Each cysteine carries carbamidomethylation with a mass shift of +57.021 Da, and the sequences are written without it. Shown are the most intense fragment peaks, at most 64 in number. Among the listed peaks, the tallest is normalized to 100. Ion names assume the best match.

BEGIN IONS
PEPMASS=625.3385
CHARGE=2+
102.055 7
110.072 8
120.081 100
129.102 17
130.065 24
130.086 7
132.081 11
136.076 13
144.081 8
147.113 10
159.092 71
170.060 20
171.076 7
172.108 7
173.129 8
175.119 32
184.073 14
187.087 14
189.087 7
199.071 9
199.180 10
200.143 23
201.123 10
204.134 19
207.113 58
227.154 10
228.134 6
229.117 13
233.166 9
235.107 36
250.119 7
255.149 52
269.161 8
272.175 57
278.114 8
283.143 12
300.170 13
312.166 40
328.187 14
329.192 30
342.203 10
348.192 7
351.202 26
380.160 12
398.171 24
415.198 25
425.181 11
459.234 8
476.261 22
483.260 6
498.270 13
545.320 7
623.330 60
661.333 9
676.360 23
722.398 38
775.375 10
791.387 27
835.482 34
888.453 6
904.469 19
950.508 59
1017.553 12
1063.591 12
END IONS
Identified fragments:
120.081 → imm F
159.092 → imm W
175.119 → y1
201.123 → int LD-CO
229.117 → int LD
272.175 → a2
300.170 → b2
312.166 → y5^2
328.187 → int DLV
329.192 → y3
342.203 → int LDL
415.198 → b3
459.234 → y4-NH3
476.261 → y4
623.330 → y5
722.398 → y6
835.482 → y7
950.508 → y8
1063.591 → y9
Possible identities:
1) WLDLVFFPGR 99%
Matched intensity: 49%
Backbone bonds with an ion: 8 of 9
Protein: Uncharacterized protein (NCU02742, Q7SGA8)
Protein positions: 458-467
Precursor neutral mass: 1248.662 Da
Order taken from the database: P8-G9

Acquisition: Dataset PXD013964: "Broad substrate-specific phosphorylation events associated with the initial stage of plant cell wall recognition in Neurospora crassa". Material from Neurospora crassa was analysed. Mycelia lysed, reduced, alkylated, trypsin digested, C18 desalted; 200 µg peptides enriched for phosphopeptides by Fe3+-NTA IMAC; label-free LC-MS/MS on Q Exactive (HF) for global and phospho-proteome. The sample: strain: FGSC 2489; genotype: wild type; medium: Vogel's salts, pre-grown on 2% sucrose; treatment: glucomannodextrins; dose: 2 mM; time: 2 minute. enzyme=trypsin.